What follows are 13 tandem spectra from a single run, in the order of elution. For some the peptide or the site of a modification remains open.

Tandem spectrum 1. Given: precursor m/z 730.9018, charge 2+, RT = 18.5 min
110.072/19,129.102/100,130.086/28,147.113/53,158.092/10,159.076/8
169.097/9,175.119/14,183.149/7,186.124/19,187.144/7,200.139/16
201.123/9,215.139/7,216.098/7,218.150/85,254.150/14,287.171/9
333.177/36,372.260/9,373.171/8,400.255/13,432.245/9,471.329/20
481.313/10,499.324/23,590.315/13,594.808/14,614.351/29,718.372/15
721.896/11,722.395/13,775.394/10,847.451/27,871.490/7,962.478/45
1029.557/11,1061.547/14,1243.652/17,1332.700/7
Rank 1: ASGGRRSQTVELAK with an M+1 precursor 40%
Marked peaks: {"y(1)-H2O": 129.102, "y(1)-NH3": 130.086, "y(1)": 147.113, "b(2)": 159.076, "y(2)-H2O": 200.139, "y(2)-NH3": 201.123, "b(3)": 216.098, "y(2)": 218.150, "y(11)-NH3 2+": 614.351, "precursor-NH3 2+": 721.896, "precursor-NH3 2+ 13C": 722.395}

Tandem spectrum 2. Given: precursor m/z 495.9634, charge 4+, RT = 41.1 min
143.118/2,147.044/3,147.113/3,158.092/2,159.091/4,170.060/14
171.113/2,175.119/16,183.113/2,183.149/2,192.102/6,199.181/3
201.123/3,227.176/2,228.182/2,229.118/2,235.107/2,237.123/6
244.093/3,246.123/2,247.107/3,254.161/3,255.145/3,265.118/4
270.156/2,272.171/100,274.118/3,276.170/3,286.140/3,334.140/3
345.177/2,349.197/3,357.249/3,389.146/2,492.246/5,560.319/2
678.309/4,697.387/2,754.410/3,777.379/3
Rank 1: no confident match

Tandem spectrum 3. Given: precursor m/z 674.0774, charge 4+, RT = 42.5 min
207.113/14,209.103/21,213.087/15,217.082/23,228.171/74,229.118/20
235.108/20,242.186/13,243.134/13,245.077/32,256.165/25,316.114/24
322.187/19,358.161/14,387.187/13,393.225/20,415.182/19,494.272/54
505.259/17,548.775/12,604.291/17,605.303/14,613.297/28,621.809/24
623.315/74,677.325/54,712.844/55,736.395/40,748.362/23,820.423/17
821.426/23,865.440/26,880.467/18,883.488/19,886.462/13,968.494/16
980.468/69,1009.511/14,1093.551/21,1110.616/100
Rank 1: unassigned

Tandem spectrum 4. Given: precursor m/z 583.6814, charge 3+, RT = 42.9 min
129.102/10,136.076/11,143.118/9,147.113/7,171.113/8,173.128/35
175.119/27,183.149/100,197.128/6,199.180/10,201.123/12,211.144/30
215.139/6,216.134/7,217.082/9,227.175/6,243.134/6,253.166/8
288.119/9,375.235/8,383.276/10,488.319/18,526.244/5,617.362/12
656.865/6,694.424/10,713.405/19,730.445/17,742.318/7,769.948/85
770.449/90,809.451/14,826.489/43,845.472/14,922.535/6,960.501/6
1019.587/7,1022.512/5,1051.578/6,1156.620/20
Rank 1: no peptide assigned

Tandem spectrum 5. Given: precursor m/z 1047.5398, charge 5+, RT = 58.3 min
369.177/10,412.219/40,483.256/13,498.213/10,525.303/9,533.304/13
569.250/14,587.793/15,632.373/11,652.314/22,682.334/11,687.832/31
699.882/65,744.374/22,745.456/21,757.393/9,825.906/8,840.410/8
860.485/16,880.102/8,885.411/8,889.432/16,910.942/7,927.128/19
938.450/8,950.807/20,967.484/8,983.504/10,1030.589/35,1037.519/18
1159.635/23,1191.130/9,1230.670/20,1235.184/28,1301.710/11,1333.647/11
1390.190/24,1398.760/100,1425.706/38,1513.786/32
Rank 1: no peptide assigned

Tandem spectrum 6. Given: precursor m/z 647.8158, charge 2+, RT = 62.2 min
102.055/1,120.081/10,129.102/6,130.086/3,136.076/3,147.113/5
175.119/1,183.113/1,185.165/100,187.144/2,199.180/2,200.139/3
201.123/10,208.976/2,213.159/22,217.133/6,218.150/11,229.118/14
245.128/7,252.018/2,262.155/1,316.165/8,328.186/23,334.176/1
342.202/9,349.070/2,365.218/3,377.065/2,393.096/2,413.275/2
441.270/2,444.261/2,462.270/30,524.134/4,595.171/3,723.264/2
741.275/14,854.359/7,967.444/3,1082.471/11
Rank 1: VEVYEENGVEK 35%
Marked peaks: {"Imm-E": 102.055, "y(1)-H2O": 129.102, "y(1)-NH3": 130.086, "Imm-Y": 136.076, "y(1)": 147.113, "a(2)": 201.123, "b(2)": 229.118, "b(3)": 328.186, "y(8)": 967.444}

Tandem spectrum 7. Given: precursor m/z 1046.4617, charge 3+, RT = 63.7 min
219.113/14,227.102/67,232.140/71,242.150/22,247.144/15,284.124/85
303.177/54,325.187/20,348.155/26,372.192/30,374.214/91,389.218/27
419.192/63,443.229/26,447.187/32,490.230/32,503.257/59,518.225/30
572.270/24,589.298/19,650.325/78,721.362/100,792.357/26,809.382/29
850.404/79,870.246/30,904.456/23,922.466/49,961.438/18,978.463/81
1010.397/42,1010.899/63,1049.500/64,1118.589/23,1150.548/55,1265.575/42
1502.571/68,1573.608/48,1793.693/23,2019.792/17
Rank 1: unknown

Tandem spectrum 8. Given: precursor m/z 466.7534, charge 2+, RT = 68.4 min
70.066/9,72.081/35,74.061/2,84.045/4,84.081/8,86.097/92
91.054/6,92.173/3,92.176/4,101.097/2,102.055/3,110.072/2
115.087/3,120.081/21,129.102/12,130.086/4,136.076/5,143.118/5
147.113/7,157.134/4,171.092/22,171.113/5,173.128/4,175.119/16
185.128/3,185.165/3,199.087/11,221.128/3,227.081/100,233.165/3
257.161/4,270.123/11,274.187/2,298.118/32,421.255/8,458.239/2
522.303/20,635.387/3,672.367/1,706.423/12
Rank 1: no peptide assigned

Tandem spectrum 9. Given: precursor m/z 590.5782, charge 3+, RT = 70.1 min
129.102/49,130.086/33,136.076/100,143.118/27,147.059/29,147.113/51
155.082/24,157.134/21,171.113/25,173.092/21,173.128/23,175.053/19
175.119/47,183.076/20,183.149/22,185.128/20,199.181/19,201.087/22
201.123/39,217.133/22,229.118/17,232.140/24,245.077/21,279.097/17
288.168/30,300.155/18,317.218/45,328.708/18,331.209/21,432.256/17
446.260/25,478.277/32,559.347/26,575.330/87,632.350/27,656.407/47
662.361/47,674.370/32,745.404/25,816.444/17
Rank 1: unknown

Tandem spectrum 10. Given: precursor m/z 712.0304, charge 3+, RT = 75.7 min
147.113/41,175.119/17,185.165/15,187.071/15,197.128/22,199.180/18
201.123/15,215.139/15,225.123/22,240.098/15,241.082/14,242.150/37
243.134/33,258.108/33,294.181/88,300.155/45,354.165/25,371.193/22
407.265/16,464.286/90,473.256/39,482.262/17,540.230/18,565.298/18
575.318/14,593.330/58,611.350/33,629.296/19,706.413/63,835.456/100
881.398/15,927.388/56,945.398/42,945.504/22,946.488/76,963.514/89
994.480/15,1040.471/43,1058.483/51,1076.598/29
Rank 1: no confident match

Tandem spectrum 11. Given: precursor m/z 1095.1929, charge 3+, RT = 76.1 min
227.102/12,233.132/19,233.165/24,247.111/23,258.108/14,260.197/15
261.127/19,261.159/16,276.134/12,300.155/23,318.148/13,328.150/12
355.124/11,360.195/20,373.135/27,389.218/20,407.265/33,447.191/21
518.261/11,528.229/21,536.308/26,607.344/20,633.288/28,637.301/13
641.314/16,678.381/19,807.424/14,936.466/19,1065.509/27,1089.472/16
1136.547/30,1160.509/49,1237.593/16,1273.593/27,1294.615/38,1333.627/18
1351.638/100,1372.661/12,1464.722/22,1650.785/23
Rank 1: no confident match
Seems to contain ions of: LFQEDPETEAIVM[Oxidation]IGEIGGTAEEEAAEFIK (3+), giving y(2) 260.197, b(2) 261.159, b(3) 389.218, y(3) 407.265, b(4) 518.261, y(4) 536.308, y(5) 607.344, b(5) 633.288, y(6) 678.381, y(7) 807.424, y(8) 936.466, y(9) 1065.509, b(9) 1089.472, y(10) 1136.547, b(10) 1160.509, y(11) 1237.593, b(11) 1273.593, y(12) 1294.615, y(13) 1351.638, b(12) 1372.661, y(14) 1464.722, y(16) 1650.785

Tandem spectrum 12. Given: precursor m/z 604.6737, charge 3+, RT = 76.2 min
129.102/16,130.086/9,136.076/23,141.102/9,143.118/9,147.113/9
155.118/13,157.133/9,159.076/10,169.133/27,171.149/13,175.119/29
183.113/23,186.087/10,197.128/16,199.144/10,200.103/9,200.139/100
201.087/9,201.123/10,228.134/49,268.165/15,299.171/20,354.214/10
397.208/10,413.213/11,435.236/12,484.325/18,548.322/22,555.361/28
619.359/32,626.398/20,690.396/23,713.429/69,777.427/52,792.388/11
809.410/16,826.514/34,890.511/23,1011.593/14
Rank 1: unidentified
Seems to contain ions of: NIANPVAQILSAALM[Oxidation]LR (3+), giving y(1) 175.119, b(2) 228.134, b(3) 299.171, b(4) 413.213, y(3) 435.236, y(4) 548.322, y(5) 619.359, y(6) 690.396, y(7) 777.427, y(8) 890.511

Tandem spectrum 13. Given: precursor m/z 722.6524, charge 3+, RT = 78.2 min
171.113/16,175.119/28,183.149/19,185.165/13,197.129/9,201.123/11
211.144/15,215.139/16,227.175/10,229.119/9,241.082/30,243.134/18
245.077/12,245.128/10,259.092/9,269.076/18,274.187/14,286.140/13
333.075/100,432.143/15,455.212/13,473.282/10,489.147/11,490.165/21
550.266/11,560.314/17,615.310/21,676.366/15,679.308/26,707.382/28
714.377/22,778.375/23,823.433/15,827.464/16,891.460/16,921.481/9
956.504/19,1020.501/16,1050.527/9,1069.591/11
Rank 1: none found

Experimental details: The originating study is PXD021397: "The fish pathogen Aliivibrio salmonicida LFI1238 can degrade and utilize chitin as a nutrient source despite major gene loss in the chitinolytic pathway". Sample from Aliivibrio salmonicida LFI1238. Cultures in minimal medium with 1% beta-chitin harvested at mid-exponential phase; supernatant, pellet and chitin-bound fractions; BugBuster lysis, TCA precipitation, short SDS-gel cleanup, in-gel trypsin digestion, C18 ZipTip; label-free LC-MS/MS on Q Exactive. Conditions of this sample: strain: LFI1238; medium: minimal medium with 1% beta-chitin as sole carbon source; time: mid-exponential phase. The enzyme used for digestion was trypsin. Instrument: Q Exactive, HCD.